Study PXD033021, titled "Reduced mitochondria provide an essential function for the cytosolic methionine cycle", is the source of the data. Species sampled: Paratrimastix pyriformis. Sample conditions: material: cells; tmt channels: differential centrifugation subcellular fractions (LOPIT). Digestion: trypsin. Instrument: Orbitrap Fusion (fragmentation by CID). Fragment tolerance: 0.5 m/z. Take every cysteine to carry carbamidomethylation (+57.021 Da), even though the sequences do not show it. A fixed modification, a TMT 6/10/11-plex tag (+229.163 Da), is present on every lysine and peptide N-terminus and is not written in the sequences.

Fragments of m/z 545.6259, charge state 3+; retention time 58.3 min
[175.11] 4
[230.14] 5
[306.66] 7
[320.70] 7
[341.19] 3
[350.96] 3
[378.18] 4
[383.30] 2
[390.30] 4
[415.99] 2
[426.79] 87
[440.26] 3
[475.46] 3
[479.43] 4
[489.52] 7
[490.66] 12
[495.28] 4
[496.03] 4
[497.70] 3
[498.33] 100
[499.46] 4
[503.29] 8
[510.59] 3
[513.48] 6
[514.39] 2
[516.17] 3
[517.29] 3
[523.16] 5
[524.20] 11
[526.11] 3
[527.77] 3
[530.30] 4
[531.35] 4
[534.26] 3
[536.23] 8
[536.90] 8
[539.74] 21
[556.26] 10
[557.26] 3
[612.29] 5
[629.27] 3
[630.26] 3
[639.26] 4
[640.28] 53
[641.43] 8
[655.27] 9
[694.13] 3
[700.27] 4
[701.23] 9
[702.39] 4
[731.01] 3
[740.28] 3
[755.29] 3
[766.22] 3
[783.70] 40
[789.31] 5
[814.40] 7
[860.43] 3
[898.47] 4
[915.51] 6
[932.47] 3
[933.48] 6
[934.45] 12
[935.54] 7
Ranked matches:
#1 CIHPN(+0.98)QVGPINR [0.95]
Calculated monoisotopic mass: 1633.8562 Da; Error: -0.2 ppm; Bonds covered: 7 of 11; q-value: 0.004; From protein: Citrate lyase alpha chain (PAPYR_9652, A0ABQ8U7X2); Location: 916-927; Taxon: Paratrimastix pyriformis; Measured neutral mass: 1633.856 Da
Fragment ions:
498.33 y9++
426.79 b5++
640.28 b3
783.70 y7
539.74 parent-H2O+++
490.66 b6++
556.26 y5
655.27 y6
503.29 b2
641.43 b3 iso1
612.29 a3
175.11 y1
898.47 y8
557.26 y5 iso1